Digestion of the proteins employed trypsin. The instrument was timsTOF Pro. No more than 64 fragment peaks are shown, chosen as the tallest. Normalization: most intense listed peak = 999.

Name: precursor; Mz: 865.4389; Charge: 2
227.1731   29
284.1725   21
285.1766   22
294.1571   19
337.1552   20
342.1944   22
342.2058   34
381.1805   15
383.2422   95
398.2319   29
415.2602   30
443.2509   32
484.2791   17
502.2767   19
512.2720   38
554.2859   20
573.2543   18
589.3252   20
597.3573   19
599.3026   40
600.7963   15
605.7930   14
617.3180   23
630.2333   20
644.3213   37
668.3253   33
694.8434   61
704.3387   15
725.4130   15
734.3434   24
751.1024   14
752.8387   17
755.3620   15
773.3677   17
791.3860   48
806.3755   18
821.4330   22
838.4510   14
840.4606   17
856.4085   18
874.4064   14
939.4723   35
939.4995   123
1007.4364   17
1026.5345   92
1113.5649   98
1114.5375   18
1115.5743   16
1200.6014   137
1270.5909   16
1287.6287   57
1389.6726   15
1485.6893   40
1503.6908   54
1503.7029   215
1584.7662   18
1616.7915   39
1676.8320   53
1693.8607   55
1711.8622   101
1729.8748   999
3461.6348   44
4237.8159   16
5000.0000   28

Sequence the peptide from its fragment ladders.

Charge 2+ and m/z 865.4389 put the neutral mass of the precursor at 1728.863 Da.

Stepping through the y ions from the C-terminus, beginning from water plus a proton (19.018):
y2 284.1725: +265.1547 = a gap (could be H + K, in either order)
y3 383.2422: +99.0697 = V
y 838.4510: +455.2088 = a gap, left open
y 939.4995: +101.0485 = T
y 1026.5345: +87.0350 = S
y 1113.5649: +87.0304 = S
y 1200.6014: +87.0365 = S
y 1287.6287: +87.0273 = S
y 1503.7029: +216.0742 = a gap (could be D + T, or E + S, in either order)
y 1616.7915: +113.0886 = L/I
From the last y ion to the whole peptide (MH+): 113.08 = L/I

The b ladder begins at 1.007 (a proton) and is read from the N-terminus:
b2 227.1731: +226.1658 = a gap consistent with L/I + L/I
b3 342.2058: +115.0327 = D
b4 443.2509: +101.0451 = T
b6 617.3180: +174.0671 = a gap consistent with S + S
b7 704.3387: +87.0207 = S
b8 791.3860: +87.0473 = S

Partial sequence: LLDTSSSST<gap 455.2088>V<gap 265.1547>. L = Leu or Ile.

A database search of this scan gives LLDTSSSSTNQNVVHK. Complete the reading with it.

455.2088 Da is NQNV, whose residues add up to 455.213.
265.1547 Da is HK, whose residues add up to 265.154.
Calculated mass 1728.864 Da; observed 1728.863 Da.

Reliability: confident, 99%
Peak annotations: 227.1731 b2 | 284.1725 y2 | 342.2058 b3 | 383.2422 y3 | 443.2509 b4 | 512.2720 b5-H2O | 599.3026 b6-H2O | 600.7963 y11^2+ | 617.3180 b6 | 644.3213 y12^2+ | 694.8434 y13^2+ | 704.3387 b7 | 773.3677 b8-H2O | 791.3860 b8 | 821.4330 y7-NH3 | 838.4510 y7 | 874.4064 b9-H2O | 939.4995 y8 | 1026.5345 y9 | 1113.5649 y10 | 1200.6014 y11 | 1270.5909 y12-NH3 | 1287.6287 y12 | 1485.6893 y14-H2O | 1503.7029 y14 | 1616.7915 y15 | 1729.8748 prec